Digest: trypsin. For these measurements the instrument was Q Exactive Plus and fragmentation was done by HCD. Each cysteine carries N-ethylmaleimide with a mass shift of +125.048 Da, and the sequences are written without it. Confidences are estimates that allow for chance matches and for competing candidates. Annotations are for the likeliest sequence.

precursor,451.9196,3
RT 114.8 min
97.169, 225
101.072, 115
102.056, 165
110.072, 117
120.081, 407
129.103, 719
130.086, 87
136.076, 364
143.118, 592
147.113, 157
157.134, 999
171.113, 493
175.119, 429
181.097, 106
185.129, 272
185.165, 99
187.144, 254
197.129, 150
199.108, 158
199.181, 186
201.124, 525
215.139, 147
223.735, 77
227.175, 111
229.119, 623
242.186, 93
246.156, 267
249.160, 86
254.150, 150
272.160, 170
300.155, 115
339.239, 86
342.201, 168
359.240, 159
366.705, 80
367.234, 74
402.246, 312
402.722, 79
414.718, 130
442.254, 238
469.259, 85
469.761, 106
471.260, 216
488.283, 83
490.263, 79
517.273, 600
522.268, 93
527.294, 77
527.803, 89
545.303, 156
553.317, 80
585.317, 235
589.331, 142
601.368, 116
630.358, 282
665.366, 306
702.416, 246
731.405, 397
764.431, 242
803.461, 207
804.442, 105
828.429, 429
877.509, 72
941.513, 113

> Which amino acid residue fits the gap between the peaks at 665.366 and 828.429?
Spacing 163.063 -> tyrosine (Y), residue mass 163.063.

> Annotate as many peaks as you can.
y1 +K at 147.113; y6 at 665.366; y7 +Y at 828.429; y7++ at 414.718; y8 +L at 941.513; y8++ at 471.260; y9++ +L at 527.803; y10++ +D at 585.317; b2 +AL at 185.129; b3 +D at 300.155; y1-H2O at 129.103; y1-NH3 at 130.086; y6-CH4SO at 601.368; y7-CH4SO at 764.431; y10-CH4SO++ at 553.317; a2 at 157.134; a3 at 272.160; int. LDL at 342.201; Imm-Y at 136.076

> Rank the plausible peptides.
- ALDLLYGM[Oxidation]VSKK (almost certain)

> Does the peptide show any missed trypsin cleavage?
Cleavage did not occur after K11; the total is 1.

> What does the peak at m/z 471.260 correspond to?
The ion at m/z 471.260 is y8++, corresponding to the last 8 residues (LYGMVSKK), charge 2+.

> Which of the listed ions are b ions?
b2 and b3.

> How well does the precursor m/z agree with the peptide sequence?
-0.3 ppm, based on a calculated m/z of 451.9197.